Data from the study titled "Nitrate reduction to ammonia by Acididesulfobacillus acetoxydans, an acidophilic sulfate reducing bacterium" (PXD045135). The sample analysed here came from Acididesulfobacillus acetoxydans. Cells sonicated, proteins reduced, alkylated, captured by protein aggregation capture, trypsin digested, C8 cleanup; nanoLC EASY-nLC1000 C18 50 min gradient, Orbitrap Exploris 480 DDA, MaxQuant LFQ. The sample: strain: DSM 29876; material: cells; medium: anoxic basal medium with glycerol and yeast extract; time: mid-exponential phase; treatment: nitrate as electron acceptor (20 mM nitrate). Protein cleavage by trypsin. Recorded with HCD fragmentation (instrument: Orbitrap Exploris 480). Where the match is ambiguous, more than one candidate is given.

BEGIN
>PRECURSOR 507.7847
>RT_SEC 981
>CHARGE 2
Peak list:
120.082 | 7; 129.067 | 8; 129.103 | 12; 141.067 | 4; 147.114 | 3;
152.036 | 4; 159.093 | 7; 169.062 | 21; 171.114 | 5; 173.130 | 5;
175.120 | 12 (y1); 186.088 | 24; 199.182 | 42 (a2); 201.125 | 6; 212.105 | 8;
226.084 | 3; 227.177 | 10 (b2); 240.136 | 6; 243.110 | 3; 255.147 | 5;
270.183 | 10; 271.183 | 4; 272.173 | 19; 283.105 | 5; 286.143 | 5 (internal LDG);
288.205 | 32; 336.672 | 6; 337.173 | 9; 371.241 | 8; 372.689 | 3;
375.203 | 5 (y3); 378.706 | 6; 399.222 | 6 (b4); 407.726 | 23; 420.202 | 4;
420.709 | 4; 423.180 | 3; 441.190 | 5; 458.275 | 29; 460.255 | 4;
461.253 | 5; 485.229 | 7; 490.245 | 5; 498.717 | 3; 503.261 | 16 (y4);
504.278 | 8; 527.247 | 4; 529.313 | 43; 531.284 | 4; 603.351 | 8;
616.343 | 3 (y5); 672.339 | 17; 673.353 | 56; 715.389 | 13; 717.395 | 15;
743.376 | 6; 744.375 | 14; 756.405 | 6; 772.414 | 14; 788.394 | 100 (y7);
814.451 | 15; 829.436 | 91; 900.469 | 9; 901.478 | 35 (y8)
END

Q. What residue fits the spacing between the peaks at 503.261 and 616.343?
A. Taking the difference yields 113.082, in agreement with leucine or isoleucine (L/I), residue mass 113.084.

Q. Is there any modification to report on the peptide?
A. No, none.

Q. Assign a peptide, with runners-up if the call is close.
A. ILDGIQAER
Estimated confidence: 95%
Next best: none in contention
Probable second peptide in the scan: GQGGWASVPR/2 at m/z 507.76, with b2 186.088 | b3 243.110 | y2 272.173 | y3 371.241 | y4 458.275 | y5 529.313 | y6 715.389 | y7 772.414 | y8 829.436